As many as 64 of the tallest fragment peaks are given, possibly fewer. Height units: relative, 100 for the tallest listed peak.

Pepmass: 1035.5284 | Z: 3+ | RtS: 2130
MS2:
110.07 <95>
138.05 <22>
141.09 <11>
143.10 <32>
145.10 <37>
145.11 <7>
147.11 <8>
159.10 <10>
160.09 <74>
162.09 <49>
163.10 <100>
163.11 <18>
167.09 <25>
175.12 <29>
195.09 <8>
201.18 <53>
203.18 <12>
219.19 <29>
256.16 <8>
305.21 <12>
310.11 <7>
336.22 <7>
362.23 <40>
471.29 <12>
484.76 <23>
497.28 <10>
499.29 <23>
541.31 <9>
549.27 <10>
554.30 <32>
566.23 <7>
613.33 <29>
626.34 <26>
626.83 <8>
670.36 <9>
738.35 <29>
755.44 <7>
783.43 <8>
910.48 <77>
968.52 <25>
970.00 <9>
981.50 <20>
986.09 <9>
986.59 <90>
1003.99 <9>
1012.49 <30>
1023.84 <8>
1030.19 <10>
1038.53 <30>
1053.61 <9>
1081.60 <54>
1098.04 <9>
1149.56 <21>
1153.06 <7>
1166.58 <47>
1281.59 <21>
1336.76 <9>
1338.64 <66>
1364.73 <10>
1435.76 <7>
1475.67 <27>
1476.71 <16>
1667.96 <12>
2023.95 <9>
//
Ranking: {"[iTRAQ8plex]-GHNGLQGLP[Oxidation]GIAGHHGDQGAP[Oxidation]GSVGPAGPR": "likely"}
What each peak is:
110.07  Imm-H
910.48  y10
1338.64  y15
1081.60  b8
1166.58  y13
362.23  b1
554.30  y6
1012.49  y22++
1038.53  y12
175.12  y1
738.35  y16++
613.33  b3
1475.67  y16
626.34  b10++
968.52  b7
167.09  GH-CO internal
484.76  b7++
499.29  b2
1149.56  y13-NH3
1281.59  y14
981.50  y11
471.29  a2
1364.73  b11
497.28  y5
549.27  P[Oxidation]GIAGH internal
1003.99  y22-NH3++
541.31  b8++
2023.95  y22
1053.61  a8
970.00  b17++
1098.04  b20++
670.36  b4
1336.76  a11
195.09  GH internal
783.43  b5
310.11  HGD internal
755.44  a5
1153.06  y25-NH3++
1435.76  b12

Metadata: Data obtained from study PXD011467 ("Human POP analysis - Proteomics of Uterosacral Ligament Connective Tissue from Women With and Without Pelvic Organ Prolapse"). Source organism: Homo sapiens. The study looks for proteins that differ in uterosacral ligament connective tissue between women with pelvic organ prolapse and control women. Tissue from four prolapse patients and four controls was labelled with iTRAQ, and the labelled samples were pooled and analysed together; candidates were checked by western blot. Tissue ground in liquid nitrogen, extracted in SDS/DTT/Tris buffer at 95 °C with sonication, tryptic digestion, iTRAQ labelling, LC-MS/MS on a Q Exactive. Sample conditions: material: uterosacral ligament connective tissue. Digestion: trypsin. Analysis was carried out on Q Exactive.